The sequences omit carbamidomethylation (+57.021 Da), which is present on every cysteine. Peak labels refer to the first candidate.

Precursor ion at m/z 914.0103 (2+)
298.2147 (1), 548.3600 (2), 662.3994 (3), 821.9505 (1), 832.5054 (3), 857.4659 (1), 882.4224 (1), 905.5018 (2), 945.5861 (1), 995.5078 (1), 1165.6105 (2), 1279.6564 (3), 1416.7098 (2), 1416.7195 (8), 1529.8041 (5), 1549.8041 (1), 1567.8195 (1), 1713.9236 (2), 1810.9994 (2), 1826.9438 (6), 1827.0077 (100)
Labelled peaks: 298.2147 b3, 548.3600 b5, 662.3994 b6, 821.9505 y14 2+, 832.5054 b8, 857.4659 y15 2+, 882.4224 y7, 905.5018 prec-NH3 2+, 945.5861 b9, 995.5078 y8, 1165.6105 y10, 1279.6564 y11, 1416.7098 y12, 1529.8041 y13, 1549.8041 b14-H2O, 1567.8195 b14, 1713.9236 y15, 1827.0077 prec
First choice: IAIIHNGIIENYDTIK (0.99)
Chemical formula: C83H135N21O25
Theoretical neutral mass: 1825.9938 Da
Explained intensity: 89%
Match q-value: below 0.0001
Source protein: Glutamine--fructose-6-phosphate aminotransferase [isomerizing] (glmS, A0A3M7TI62)
Taxon: Chryseobacterium nematophagum
Neutral mass: 1826.006 Da

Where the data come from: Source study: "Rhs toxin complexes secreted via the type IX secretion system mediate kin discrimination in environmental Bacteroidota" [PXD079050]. Source organism: Chryseobacterium nematophagum. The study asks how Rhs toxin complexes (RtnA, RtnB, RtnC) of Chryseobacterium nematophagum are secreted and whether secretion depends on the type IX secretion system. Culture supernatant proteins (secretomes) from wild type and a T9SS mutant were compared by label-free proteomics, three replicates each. Recorded for this sample: material: culture supernatant (secreted proteins); time: overnight culture; extract: TCA precipitation. Proteins were cut into peptides with trypsin. Instrument = timsTOF HT.